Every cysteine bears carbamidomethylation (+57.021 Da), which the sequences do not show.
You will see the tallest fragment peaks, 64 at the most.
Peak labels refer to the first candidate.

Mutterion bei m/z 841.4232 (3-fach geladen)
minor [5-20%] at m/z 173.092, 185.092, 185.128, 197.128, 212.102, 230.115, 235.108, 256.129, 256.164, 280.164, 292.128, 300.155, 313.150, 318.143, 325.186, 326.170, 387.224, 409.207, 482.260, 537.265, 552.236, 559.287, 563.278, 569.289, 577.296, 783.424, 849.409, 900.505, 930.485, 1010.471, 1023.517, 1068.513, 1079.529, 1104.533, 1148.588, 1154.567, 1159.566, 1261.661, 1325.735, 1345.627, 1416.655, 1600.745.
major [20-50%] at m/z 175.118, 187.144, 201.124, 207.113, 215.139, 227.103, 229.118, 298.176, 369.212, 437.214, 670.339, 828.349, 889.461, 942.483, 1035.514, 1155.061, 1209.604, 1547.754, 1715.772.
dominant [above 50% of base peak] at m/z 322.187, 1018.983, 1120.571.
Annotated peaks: y1 (175.118); y2 (322.187); y3 (437.214); y4 (552.236); y6 (828.349); y16^2 (1018.983); y17^2 (1068.513); y19^2 (1154.567); b2 (215.139); b4 (387.224); y16-NH3^2 (1010.471); b2-H2O (197.128); b3-H2O (298.176); b4-H2O (369.212); a2 (187.144); y19^2+i (1155.061)
Likeliest peptide: LTTAVPNELRIELEDFEN[Deamidated]DFR
Estimated probability: 90%
Modifications: deamidation on N18
Formula: C111H172N28O39
Calculated mass: 2521.2336 Da
Bond coverage: 8 of 20
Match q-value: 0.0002
Organism: Dreissena polymorpha
Neutral mass: 2521.248 Da
Residues the ladder does not order: L1-T2, T3-A4, P6-D15, F16-E17

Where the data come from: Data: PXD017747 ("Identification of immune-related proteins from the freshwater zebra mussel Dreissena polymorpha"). The biological source of the sample is Dreissena polymorpha. Hemolymph centrifuged into hemocytes (Tri-reagent extraction) and plasma (acetone precipitation); short SDS-PAGE migration, single band, trypsin digestion; nanoLC C18 90 min gradient, Q Exactive HF data-dependent Top20, spectral counting. Peptides were produced with trypsin as the protease. Spectra were acquired on Q Exactive HF.